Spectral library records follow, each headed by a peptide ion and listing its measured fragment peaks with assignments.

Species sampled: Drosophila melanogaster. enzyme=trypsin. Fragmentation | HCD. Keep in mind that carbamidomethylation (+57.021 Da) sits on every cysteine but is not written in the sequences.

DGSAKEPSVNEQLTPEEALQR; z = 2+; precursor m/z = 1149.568
1) 103.650:91
2) 110.282:79
3) 115.098:79
4) 116.939:82
5) 129.103:674
6) 140.343:73
7) 163.072:89
8) 165.587:89
9) 168.832:92
10) 174.824:78
11) 175.120:116 y1
12) 198.710:80
13) 200.140:105 internal AK
14) 210.797:118
15) 210.808:902
16) 210.823:959
17) 210.833:492
18) 210.841:404
19) 210.849:239
20) 230.428:87
21) 260.089:137 b3
22) 303.402:597
23) 313.115:222 b4-H2O
24) 318.631:100
25) 331.126:118 b4
26) 338.118:99
27) 459.222:276 b5
28) 487.300:163 y4
29) 505.219:96
30) 560.270:142 a6
31) 566.334:130
32) 570.256:233 b6-H2O
33) 588.264:999 b6
34) 842.440:669 y7
35) 866.446:152
36) 871.422:132 b9
37) 943.488:322 y8
38) 946.599:123
39) 980.064:109
40) 1056.575:168 y9
41) 1075.112:99
42) 1076.130:151
43) 1140.672:188
44) 1141.056:129 parent-NH3 2+
45) 1184.629:145 y10
46) 1221.571:103
47) 1262.654:455
48) 1427.712:260 y12
49) 1451.701:141
50) 1456.698:156 b14
51) 1526.776:123 y13
52) 1601.828:118
53) 1602.836:130
54) 1710.875:972 y15
55) 1839.915:228 y16
Confidence: high

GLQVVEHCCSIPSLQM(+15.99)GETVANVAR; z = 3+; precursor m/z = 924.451
1) 110.072:39 imm H
2) 112.262:38
3) 115.959:32
4) 120.081:48
5) 124.605:36
6) 129.103:66
7) 136.076:82
8) 175.120:53 y1
9) 180.794:42
10) 185.093:66
11) 209.389:57
12) 209.400:51
13) 209.407:267
14) 209.420:999
15) 246.157:53 y2
16) 280.166:39
17) 299.171:51 b3
18) 303.393:273
19) 319.084:43
20) 321.122:39
21) 351.308:35
22) 352.151:38
23) 398.239:39 b4
24) 459.270:61 y4
25) 463.157:40
26) 465.237:73
27) 487.954:40
28) 520.237:42
29) 530.306:100 y5
30) 730.423:117 y7
31) 744.881:130 y14 2+
32) 837.141:46
33) 916.488:153 y9
34) 963.527:81
35) 964.524:85
36) 999.526:65 y10-CH4SO
37) 1046.521:50
38) 1063.519:133 y10
39) 1083.474:40 b9
40) 1124.575:94
41) 1127.586:109 y11-CH4SO
42) 1152.491:57 b10-H2O
43) 1154.492:63
44) 1170.510:131 b10
45) 1191.580:85 y11
46) 1265.586:201 b11-H2O
47) 1283.587:199 b11
48) 1300.445:49
49) 1488.733:56
50) 1565.953:47
Confidence: high

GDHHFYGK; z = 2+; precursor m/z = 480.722
1) 101.072:50
2) 101.108:33 imm K
3) 102.020:33
4) 110.072:331 imm H
5) 110.076:36
6) 119.082:102
7) 124.626:31
8) 127.051:51
9) 129.103:474 y1-H2O
10) 130.087:240 y1-NH3
11) 136.077:83 imm Y
12) 144.352:28
13) 147.114:215 y1
14) 185.166:57
15) 186.125:104 y2-H2O
16) 187.108:35 y2-NH3
17) 194.974:150
18) 195.077:50
19) 200.104:33
20) 204.135:296 y2
21) 209.689:999
22) 209.701:62
23) 209.706:50
24) 212.983:45
25) 218.151:59
26) 230.115:104
27) 242.151:36
28) 253.095:29
29) 257.141:49
30) 275.126:94
31) 283.145:48
32) 285.136:71
33) 289.990:32
34) 292.106:132 b3-H2O
35) 303.399:284
36) 310.117:118 b3
37) 324.191:55
38) 352.222:35
39) 353.109:32
40) 363.983:30
41) 367.199:148 y3
42) 381.175:35
43) 394.698:48 y6 2+
44) 419.180:93 a4
45) 420.260:74
46) 422.195:33 internal HHF
47) 429.165:61 b4-H2O
48) 430.191:43
49) 447.176:126 b4
50) 462.282:57
51) 514.268:105 y4
52) 566.249:54 a5
53) 576.233:53 b5-H2O
54) 594.246:175 b5
55) 651.329:153 y5
56) 729.426:76
57) 730.433:143
58) 749.353:41
59) 757.310:43 b6
60) 758.312:47
61) 814.328:65 b7
62) 832.340:49
Confidence: high

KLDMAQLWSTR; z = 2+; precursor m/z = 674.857
1) 101.072:46 imm Q
2) 101.108:52 a1
3) 104.054:46 imm M
4) 120.082:253
5) 129.103:999
6) 130.066:65
7) 130.087:180
8) 131.118:47
9) 136.076:97
10) 147.114:313
11) 157.109:46 y1-H2O
12) 158.093:48 y1-NH3
13) 159.092:99 imm W
14) 175.120:274 y1
15) 197.165:84
16) 199.109:52
17) 207.114:53
18) 210.026:42
19) 210.347:142
20) 210.360:378
21) 224.177:55 b2-H2O
22) 226.119:92
23) 227.103:72
24) 229.119:55
25) 242.151:53
26) 242.187:71 b2
27) 262.141:350
28) 303.407:109
29) 339.203:47 b3-H2O
30) 340.188:79 b3-NH3
31) 357.215:119 b3
32) 363.200:103 y3
33) 375.225:132
34) 549.281:141 y4
35) 557.270:55
36) 559.300:65
37) 618.345:49
38) 619.280:49
39) 662.366:155 y5
40) 665.367:44
41) 665.856:126 parent-H2O 2+
42) 666.349:81 parent-NH3 2+
43) 688.379:130
44) 690.318:55
45) 726.457:46
46) 743.381:78
47) 790.423:170 y6
48) 792.467:45
49) 846.457:55
50) 847.468:63
51) 861.464:266 y7
52) 873.444:43
53) 874.460:204
54) 875.464:260
55) 973.528:240
56) 974.533:241
57) 992.503:292 y8
58) 1076.599:47
59) 1086.606:59
60) 1107.529:686 y9
61) 1191.620:54
62) 1201.637:61
63) 1202.631:80
64) 1220.617:406 y10
Confidence: high

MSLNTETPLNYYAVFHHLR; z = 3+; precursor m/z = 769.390
1) 102.056:111 imm E
2) 104.054:543 imm M
3) 110.072:124 imm H
4) 120.082:377 imm F
5) 129.103:697
6) 136.076:786 imm Y
7) 146.064:201
8) 147.114:118
9) 171.150:167
10) 173.129:247 internal SL-CO
11) 175.120:600 y1
12) 183.150:325 internal PL-CO
13) 185.093:266
14) 191.086:255 a2
15) 199.181:113
16) 201.070:236 b2-H2O
17) 201.124:205 internal SL
18) 211.145:160 internal PL
19) 213.088:518 internal TE-H2O
20) 215.139:172
21) 216.099:207 internal NT
22) 219.081:391 b2
23) 219.114:176
24) 228.135:239 internal LN
25) 231.099:190 internal TE
26) 250.120:155
27) 288.204:181 y2
28) 303.399:793
29) 314.154:357 b3-H2O
30) 325.189:267 internal PLN
31) 341.147:112
32) 344.183:999
33) 425.264:309 y3
34) 457.266:163
35) 460.256:132
36) 488.254:133 internal PLNY
37) 524.285:972
38) 562.326:365 y4
39) 639.313:147
40) 673.441:180
41) 709.392:631 y5
42) 728.339:183
43) 753.328:132
44) 765.406:603 y12 2+
45) 772.332:118
46) 773.334:273
47) 808.461:442 y6
48) 815.930:190 y13 2+
49) 879.498:759 y7
50) 883.440:137
51) 929.454:168
52) 958.429:311
53) 962.918:126
54) 1042.564:599 y8
55) 1068.633:233
56) 1079.519:174
57) 1130.562:125
58) 1158.561:107
59) 1192.604:154
60) 1193.611:417
61) 1205.624:365 y9
62) 1319.673:353 y10
63) 1529.813:407 y12
64) 1530.798:283
Confidence: high

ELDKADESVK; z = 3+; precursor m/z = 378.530
1) 100.077:47
2) 102.056:184 a1
3) 110.072:150
4) 120.082:53
5) 129.067:156
6) 129.103:999 y1-H2O
7) 130.087:345 y1-NH3
8) 131.082:179
9) 136.076:69
10) 141.067:82
11) 147.114:572 y1
12) 159.077:60
13) 159.114:175
14) 171.150:40
15) 175.120:101
16) 177.103:58
17) 187.072:61
18) 193.109:67
19) 197.129:684
20) 209.093:73
21) 209.104:37
22) 209.841:41
23) 209.849:180
24) 209.861:386
25) 210.026:201
26) 212.022:42
27) 215.140:86 a2
28) 221.105:182
29) 225.124:139 b2-H2O
30) 226.119:263
31) 240.099:42
32) 244.130:153
33) 244.166:78
34) 245.078:39
35) 246.182:192 y2
36) 248.162:36
37) 249.099:335
38) 251.152:80
39) 303.392:130
40) 315.168:71 internal DKA
41) 332.110:37 internal DES
42) 333.215:191 y3
43) 360.168:47
44) 388.713:61 y7 2+
45) 430.196:87 internal DKAD
46) 444.249:122 y4-H2O
47) 446.228:70 y8 2+
48) 460.254:44
49) 462.258:152 y4
50) 468.248:52 b4-H2O
51) 468.296:52
52) 488.760:37
53) 499.301:74
54) 521.274:80
55) 539.285:94 b5-H2O
56) 559.277:40 y5-H2O
57) 577.287:176 y5
58) 596.319:43
59) 630.311:52 y6-H2O
60) 648.323:315 y6
61) 654.313:147 b6-H2O
62) 667.356:84
63) 703.380:40
64) 790.410:112
Confidence: high